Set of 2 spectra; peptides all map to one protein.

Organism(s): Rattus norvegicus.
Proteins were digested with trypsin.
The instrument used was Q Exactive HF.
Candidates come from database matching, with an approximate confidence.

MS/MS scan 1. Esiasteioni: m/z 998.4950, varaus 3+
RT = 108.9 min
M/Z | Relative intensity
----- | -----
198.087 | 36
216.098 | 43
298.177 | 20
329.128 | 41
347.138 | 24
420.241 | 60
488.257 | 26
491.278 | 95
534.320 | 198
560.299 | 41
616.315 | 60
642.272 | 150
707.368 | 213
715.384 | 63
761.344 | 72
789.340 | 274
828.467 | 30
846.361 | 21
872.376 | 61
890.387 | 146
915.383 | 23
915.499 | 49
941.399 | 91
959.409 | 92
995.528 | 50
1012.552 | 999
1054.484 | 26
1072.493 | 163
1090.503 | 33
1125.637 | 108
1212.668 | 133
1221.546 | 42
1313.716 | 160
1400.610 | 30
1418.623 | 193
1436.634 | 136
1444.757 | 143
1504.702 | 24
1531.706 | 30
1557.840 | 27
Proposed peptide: (tmtpro)-DAC(triox)FTSLMNTLMTSLPSLVQQQGR
P(correct): 0.90
Ion assignments:
488.257: y4
616.315: y5
715.384: y6
828.467: y7
915.499: y8
1012.552: y9
1125.637: y10
1212.668: y11
1313.716: y12
1444.757: y13
1557.840: y14
420.241: b1
491.278: b2
642.272: b3
789.340: b4
890.387: b5
1090.503: b7
1221.546: b8
1436.634: b10
995.528: y9-NH3
872.376: b5-H2O
959.409: b6-H2O
1072.493: b7-H2O
1418.623: b10-H2O
1531.706: b11-H2O
761.344: a4
198.087: internal NT-H2O
216.098: internal NT
298.177: internal SLP
329.128: internal MNT-H2O
347.138: internal MNT

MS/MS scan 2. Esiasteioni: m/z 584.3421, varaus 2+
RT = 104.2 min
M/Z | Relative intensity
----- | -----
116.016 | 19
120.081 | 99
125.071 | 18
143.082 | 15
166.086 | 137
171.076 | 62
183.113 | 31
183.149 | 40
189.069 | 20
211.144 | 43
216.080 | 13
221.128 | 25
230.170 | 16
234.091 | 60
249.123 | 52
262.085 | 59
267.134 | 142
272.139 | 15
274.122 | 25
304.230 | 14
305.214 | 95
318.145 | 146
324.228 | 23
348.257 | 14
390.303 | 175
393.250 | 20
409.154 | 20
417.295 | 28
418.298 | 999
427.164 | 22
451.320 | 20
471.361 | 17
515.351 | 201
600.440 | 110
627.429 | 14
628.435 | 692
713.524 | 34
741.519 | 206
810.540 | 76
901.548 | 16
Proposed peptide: (tmtpro)-IPILC(cam)TF
P(correct): 0.99
Ion assignments:
166.086: y1
267.134: y2
427.164: y3
418.298: b1
515.351: b2
628.435: b3
741.519: b4
901.548: b5
249.123: y2-H2O
409.154: y3-H2O
390.303: a1
600.440: a3
713.524: a4
183.149: internal PI-CO
211.144: internal PI
234.091: internal C(cam)T-CO
262.085: internal C(cam)T
274.122: internal LC(cam)
324.228: internal PIL
120.081: imm(F)
305.214: intact tag

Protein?
Neurochondrin (Ncdn, O35095).

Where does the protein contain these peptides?
IPILCTF (130-136), DACFTSLMNTLMTSLPSLVQQQGR (539-562).

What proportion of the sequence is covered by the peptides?
31 of 729 residues covered (4%).